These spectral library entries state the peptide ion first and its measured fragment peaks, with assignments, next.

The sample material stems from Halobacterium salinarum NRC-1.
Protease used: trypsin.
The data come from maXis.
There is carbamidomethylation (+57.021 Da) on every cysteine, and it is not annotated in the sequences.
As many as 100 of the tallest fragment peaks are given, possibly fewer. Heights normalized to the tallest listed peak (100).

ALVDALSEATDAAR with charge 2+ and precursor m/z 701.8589
(175.118,4.2%) [y1]
(185.127,16.2%) [b2]
(202.080,5.8%)
(215.100,7.1%)
(242.138,5.0%)
(252.118,4.5%)
(258.108,12.5%) [internal DAA]
(270.109,7.1%)
(276.806,4.1%)
(286.140,23.2%) [internal VDA]
(300.158,11.7%)
(313.152,8.3%)
(314.134,4.3%)
(317.191,13.5%) [y3]
(318.164,5.7%)
(335.137,10.3%)
(345.827,9.3%)
(349.943,5.0%)
(357.174,8.8%)
(359.154,4.0%) [internal ATDA]
(369.178,4.6%)
(371.186,19.1%)
(382.174,6.0%)
(385.131,4.6%)
(387.184,7.7%) [internal DALS]
(399.212,10.1%)
(401.203,9.7%) [internal ALSE]
(413.171,5.4%)
(417.155,4.6%)
(426.251,4.2%)
(430.212,8.9%)
(432.209,19.0%)
(444.168,9.0%)
(447.195,8.5%)
(449.387,6.4%)
(451.260,16.8%)
(465.928,5.0%)
(470.261,7.1%) [b5]
(471.249,10.5%)
(484.276,6.0%)
(486.251,5.5%)
(510.329,5.2%)
(512.285,4.8%)
(512.734,4.7%)
(533.268,12.5%) [y5]
(534.791,5.8%)
(557.224,5.1%)
(559.264,9.7%)
(567.230,6.5%)
(575.717,4.7%)
(590.443,4.7%)
(604.301,24.6%) [y6]
(607.191,4.4%)
(612.338,4.1%)
(622.265,5.7%)
(627.341,5.6%)
(632.300,5.2%)
(644.287,6.8%)
(652.360,7.8%) [b7-18]
(653.352,4.1%)
(653.879,5.5%)
(657.441,4.1%)
(670.298,5.0%)
(683.361,4.9%)
(703.880,5.5%)
(718.661,4.8%)
(733.349,14.5%) [y7]
(735.344,9.9%)
(744.411,4.4%)
(753.358,4.9%)
(765.367,11.1%)
(790.400,4.7%)
(820.377,100.0%) [y8]
(823.386,4.2%)
(864.998,4.6%)
(871.193,6.1%)
(884.393,4.7%)
(891.443,4.4%)
(917.450,9.3%)
(933.457,40.0%) [y9]
(936.463,4.8%)
(949.762,4.1%)
(954.496,7.6%)
(972.290,7.5%)
(982.374,8.1%)
(1004.507,46.8%) [y10]
(1006.511,4.8%)
(1065.468,6.7%)
(1101.531,12.0%) [y11-18]
(1103.499,5.6%)
(1119.521,59.8%) [y11]
(1149.681,8.8%)
(1157.569,4.6%) [b12]
(1174.587,5.9%)
(1185.454,7.2%)
(1191.403,4.6%)
(1218.591,15.7%) [y12]
(1220.597,8.2%)
(1307.430,5.1%)
(1402.728,13.4%)
Estimated confidence: 0.99